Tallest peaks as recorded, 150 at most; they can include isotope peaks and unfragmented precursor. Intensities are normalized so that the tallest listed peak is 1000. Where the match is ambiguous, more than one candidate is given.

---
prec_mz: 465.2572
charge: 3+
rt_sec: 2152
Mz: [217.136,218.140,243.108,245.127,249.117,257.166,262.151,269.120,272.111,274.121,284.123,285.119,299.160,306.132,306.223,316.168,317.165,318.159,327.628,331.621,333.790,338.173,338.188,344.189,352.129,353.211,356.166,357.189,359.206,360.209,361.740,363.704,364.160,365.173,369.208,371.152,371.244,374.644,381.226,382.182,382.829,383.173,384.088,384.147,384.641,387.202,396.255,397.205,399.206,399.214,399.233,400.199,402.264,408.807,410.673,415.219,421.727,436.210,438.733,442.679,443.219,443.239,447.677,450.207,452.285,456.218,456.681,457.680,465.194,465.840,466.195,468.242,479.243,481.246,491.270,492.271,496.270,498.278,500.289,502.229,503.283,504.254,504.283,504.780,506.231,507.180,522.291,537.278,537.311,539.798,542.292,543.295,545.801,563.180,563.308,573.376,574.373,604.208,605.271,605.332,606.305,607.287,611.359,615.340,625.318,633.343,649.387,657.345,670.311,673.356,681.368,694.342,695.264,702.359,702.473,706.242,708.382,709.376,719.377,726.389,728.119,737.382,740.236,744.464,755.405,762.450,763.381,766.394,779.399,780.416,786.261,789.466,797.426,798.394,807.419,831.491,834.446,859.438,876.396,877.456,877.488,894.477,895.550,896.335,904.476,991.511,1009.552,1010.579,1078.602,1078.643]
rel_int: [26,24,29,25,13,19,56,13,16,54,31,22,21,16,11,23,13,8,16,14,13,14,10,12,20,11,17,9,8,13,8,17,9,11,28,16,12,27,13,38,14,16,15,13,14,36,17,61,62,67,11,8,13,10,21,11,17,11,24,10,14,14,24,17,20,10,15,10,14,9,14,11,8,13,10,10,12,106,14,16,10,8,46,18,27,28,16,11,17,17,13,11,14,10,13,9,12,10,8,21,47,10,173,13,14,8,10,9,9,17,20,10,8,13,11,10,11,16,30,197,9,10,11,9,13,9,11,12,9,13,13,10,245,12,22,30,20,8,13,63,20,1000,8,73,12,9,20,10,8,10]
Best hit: IMAALPADLVHSR
How sure: very strong, 99%
Other candidates: none
Mods: none; Elemental formula: C61H104N18O17S; Calculated mass: 1392.7548 Da; Cleavages seen: 10 of 12; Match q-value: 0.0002; Measured neutral mass: 1392.750 Da; Cleavage: one end was not made by the enzyme; Residues whose order the peaks leave open: I1-M2, S12-R13
Assigned peaks: 262.15 is y2 | 399.21 is y3 | 498.28 is y4 | 611.36 is y5 | 726.39 is y6 | 363.70 is y6^2 | 797.43 is y7 | 894.48 is y8 | 504.28 is y9^2 | 1078.60 is y10 | 539.80 is y10^2 | 245.13 is b2 | 316.17 is b3 | 387.20 is b4 | 500.29 is b5 | 382.18 is y3-NH3 | 481.25 is y4-NH3 | 708.38 is y6-H2O | 877.46 is y8-NH3 | 438.73 is y8-H2O^2 | 217.14 is a2 | 274.12 is int MAA | 284.12 is int PAD | 397.21 is int LPAD | 504.78 is y9^2 M+1

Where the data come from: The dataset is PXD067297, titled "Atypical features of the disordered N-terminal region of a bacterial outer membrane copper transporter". Taxon: Caulobacter vibrioides NA1000. Sample details: strain: NA1000; medium: PYE. Protease used: trypsin. Tandem mass spectra were obtained on timsTOF Pro.